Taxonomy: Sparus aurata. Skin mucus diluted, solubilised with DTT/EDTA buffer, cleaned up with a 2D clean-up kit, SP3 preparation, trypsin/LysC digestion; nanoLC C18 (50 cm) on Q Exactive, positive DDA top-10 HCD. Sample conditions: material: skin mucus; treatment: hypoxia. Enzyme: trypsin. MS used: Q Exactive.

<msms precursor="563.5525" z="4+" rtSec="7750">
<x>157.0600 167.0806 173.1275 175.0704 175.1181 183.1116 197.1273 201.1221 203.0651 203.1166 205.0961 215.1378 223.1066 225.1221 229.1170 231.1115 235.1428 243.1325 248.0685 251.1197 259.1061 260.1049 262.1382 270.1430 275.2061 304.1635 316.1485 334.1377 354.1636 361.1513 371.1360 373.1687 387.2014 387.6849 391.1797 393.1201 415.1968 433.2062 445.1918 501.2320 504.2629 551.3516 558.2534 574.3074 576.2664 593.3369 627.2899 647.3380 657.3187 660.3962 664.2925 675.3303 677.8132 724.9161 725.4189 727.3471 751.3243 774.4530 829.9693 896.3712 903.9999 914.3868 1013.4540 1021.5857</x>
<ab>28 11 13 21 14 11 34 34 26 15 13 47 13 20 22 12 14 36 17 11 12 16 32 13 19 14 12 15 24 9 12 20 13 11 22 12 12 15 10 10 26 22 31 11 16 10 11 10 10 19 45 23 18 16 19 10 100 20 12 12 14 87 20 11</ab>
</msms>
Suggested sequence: SDLEMQVEGLKEELVYLKK
Conf.: almost certain
Could also be: none in contention
Modified residues: none; Formula: C100H167N23O33S; Mass error: -0.4 ppm; Share of listed intensity explained: 24%; Cleavages seen: 9 of 18; Neutral mass: 2250.181 Da
Labelled peaks:
275.2061,y2
551.3516,y4
1021.5857,y8
660.3962,y11^2
724.9161,y12^2
774.4530,y13^2
903.9999,y15^2
203.0651,b2
316.1485,b3
445.1918,b4
829.9693,y14-NH3^2
914.3868,b8-H2O
175.0704,a2
725.4189,y12^2 isotope